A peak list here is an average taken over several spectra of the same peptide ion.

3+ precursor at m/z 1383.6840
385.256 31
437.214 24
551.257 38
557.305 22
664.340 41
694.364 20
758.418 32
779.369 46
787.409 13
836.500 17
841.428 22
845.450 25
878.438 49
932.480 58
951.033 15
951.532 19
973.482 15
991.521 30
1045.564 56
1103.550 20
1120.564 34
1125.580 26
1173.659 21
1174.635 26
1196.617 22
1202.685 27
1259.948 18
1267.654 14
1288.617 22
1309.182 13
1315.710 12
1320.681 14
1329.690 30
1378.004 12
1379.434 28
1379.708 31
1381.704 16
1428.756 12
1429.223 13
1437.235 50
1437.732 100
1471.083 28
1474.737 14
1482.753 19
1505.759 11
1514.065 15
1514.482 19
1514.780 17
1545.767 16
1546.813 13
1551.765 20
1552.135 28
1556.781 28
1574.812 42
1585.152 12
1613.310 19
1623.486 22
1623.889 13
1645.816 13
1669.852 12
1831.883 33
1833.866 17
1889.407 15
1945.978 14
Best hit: C(+57.02)LVPFGLHHIWNVPFQMQIGEYTNAAGQVFHGDIPR
Probability: 90%
Other possibilities: none found
Modified residues: carbamidomethylation on C1
Calculated mass: 4148.0302 Da
Cleavages seen: 17 of 35
Taxon: Escherichia coli
Assignments: 1831.883 y17; 385.256 y3; 1556.781 b13-NH3; 1174.635 b10; 1125.580 y10; 557.305 y5; 1196.617 y11; 1288.617 y23++; 841.428 y7; 694.364 y6; 1613.310 y28++; 1482.753 y14; 1381.704 y13; 973.482 b16++; 1945.978 b16; 1474.737 b12; 1267.654 y12; 1645.816 y15; 787.409 b7; 1378.004 precursor-NH3+++

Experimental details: Species sampled: Escherichia coli. Method used for fragmentation: HCD.